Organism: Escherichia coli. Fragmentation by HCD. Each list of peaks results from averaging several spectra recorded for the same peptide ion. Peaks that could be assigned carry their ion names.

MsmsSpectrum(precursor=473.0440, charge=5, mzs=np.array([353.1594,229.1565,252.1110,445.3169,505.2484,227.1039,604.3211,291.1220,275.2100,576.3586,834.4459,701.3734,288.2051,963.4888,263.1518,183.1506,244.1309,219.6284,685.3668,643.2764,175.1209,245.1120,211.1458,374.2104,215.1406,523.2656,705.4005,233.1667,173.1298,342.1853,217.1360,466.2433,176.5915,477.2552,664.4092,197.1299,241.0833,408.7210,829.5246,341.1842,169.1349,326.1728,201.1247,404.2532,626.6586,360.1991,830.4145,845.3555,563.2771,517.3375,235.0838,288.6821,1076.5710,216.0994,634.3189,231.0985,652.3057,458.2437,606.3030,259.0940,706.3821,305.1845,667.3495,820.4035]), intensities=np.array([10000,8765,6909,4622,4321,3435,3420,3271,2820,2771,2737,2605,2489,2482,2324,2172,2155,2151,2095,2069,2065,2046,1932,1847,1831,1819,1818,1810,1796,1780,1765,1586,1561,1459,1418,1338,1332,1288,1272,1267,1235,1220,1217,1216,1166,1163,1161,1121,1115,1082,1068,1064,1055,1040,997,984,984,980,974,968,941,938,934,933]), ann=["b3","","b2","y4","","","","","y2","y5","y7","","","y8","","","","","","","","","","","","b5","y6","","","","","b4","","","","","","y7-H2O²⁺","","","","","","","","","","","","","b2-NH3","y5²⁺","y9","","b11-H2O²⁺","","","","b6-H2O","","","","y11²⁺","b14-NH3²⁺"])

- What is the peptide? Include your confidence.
  HNTLGTEFKAWLEEEMGIKK (near certain, 99%)